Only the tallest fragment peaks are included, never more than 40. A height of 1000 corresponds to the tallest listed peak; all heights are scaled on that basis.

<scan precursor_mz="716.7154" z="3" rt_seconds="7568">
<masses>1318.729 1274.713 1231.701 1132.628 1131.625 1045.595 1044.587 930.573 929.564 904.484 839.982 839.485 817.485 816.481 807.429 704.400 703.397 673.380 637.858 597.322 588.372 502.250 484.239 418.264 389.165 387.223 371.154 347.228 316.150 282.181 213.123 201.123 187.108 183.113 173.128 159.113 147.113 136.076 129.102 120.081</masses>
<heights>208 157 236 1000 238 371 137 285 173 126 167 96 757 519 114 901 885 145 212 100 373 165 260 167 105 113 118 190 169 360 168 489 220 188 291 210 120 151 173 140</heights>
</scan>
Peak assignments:
807.429  y6
1274.713  y10
637.858  y10^2+
673.380  y11^2+ +A
904.484  y15^2+
213.123  b2 +(+27.99)-LA
136.076  immonium Y
Possible sequences: {"(+27.99)-LAQGEYIAPEKIENIYLR": "35%"}

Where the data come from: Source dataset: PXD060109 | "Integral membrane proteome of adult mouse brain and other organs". The sample was prepared from Mus musculus. Sample conditions: genotype: wild type; material: heart; extract: integral membrane fraction (carbonate-extracted); time: adult. Digestion enzyme: trypsin.